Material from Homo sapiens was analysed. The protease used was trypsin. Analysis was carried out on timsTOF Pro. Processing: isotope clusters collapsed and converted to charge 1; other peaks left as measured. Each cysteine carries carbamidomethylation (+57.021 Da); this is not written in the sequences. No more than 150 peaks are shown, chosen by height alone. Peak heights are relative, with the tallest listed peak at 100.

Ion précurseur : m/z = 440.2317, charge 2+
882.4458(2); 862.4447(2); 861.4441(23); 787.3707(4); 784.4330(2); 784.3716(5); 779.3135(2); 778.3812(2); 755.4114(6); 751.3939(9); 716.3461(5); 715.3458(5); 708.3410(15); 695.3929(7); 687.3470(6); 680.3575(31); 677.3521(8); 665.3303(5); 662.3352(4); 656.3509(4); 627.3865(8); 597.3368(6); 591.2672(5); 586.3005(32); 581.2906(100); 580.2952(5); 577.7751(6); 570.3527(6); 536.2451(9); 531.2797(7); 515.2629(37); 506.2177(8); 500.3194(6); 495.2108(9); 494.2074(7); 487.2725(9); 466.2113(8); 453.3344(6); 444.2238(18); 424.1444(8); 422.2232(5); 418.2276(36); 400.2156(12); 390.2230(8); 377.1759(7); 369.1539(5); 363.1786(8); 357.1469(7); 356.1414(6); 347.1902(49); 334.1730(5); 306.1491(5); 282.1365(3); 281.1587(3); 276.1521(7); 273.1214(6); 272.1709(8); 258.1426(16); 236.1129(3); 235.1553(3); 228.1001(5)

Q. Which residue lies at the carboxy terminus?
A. Lysine, K.

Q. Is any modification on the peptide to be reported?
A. None.

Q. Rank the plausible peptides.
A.
1) QAVYAAEK, probability 0.99

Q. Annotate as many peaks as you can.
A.
258.1426: y2-H2O
276.1521: y2
281.1587: b3-H2O
334.1730: int. AVY
347.1902: y3
400.2156: y4-H2O
418.2276: y4
444.2238: b4-H2O
515.2629: b5-H2O
581.2906: y5
586.3005: b6-H2O
680.3575: y6
751.3939: y7

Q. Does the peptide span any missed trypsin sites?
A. Missed cleavages: none.

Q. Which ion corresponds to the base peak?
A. The ion observed at m/z 581.2906 is y5. It represents the last 5 residues (YAAEK), charge 1+.

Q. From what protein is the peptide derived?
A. Cysteine and glycine-rich protein 1 (CSRP1, P21291), residues 124 to 131.

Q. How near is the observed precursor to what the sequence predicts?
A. Referenced to the computed m/z of 440.2322, the error is -1.1 ppm.